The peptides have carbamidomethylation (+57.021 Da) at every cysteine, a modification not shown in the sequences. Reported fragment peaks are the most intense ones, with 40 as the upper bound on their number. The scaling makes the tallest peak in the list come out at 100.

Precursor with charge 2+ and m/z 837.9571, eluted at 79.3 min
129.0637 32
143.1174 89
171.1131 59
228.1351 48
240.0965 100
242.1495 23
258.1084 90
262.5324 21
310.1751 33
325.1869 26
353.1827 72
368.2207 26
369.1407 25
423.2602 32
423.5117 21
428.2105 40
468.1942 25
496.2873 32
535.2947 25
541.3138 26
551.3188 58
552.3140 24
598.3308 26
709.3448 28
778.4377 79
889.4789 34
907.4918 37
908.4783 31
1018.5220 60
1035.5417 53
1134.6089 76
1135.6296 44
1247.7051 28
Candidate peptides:
#1 GIEQLVQEGAVQLYK	0.99
Modified residues: none
Elemental formula: C75H123N19O24
Precursor error: +0.5 ppm
Bonds covered: 9 of 14
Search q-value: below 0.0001
Source protein: Peptide chain release factor 3 (prfC, Q04M39)
Residues: 405-419
Protein's organism: Streptococcus pneumoniae
Precursor neutral mass: 1673.900 Da
Labelled peaks: a2 = 143.1174 | b2 = 171.1131 | int(VQ) = 228.1351 | int(EQ-18) = 240.0965 | int(QL) = 242.1495 | int(EQ) = 258.1084 | y2 = 310.1751 | y3 = 423.2602 | b4 = 428.2105 | y4 = 551.3188 | y7 = 778.4377 | y8-18 = 889.4789 | y8 = 907.4918 | y9-17 = 1018.5220 | y9 = 1035.5417 | y10 = 1134.6089 | y11 = 1247.7051

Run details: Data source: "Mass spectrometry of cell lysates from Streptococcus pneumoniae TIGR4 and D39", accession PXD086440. Species listed for the study: Streptococcus pneumoniae TIGR4 and Streptococcus pneumoniae D39. Sample conditions: strain: D39; genotype: wild type; material: cell lysate; extract: size-exclusion fractions 4-5, >10 kDa, SDS-PAGE band. Cleaved with trypsin. MS used: Q Exactive HF.